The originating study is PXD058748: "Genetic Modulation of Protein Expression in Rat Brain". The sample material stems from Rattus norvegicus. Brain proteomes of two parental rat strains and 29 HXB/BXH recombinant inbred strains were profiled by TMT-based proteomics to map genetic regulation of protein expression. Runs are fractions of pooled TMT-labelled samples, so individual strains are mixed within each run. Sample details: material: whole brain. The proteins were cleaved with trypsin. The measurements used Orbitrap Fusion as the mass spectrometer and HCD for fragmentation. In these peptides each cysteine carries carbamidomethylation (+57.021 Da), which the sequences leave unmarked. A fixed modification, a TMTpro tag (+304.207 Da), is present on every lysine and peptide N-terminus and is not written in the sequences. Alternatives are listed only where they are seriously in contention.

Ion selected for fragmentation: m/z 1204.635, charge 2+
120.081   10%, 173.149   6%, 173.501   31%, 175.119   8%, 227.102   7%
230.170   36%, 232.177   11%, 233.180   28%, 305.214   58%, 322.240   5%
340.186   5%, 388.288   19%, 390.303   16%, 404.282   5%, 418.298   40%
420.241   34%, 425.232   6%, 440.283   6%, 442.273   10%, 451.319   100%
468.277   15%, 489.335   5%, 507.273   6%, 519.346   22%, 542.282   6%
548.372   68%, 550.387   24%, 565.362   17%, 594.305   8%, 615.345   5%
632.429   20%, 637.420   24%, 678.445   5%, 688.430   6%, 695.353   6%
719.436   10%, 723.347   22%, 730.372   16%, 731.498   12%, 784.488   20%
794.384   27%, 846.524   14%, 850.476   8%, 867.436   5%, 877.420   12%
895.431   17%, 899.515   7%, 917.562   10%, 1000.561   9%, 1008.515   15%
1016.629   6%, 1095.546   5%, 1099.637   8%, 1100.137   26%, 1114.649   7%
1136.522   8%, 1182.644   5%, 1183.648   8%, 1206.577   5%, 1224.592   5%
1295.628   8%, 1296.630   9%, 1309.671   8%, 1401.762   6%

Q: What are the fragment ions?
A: 451.319 (y(1)), 550.387 (y(2)), 637.420 (y(3)), 784.488 (y(4)), 899.515 (y(5)), 1000.561 (y(6)), 420.241 (b(1)), 507.273 (b(2)), 594.305 (b(3)), 723.347 (b(4)), 794.384 (b(5)), 895.431 (b(6)), 1008.515 (b(7)), 1095.546 (b(8)), 1224.592 (b(9)), 1295.628 (b(10)), 877.420 (b(6)-H2O), 1206.577 (b(9)-H2O), 695.353 (a(4)), 867.436 (a(6)), 120.081 (Imm-F), 305.214 (cleaved tag), 1296.630 (b(10) 13C)

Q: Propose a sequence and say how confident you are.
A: DSSEATLSEALTDFSVK
Confidence in the match: 0.99
Lower-ranked matches: n/a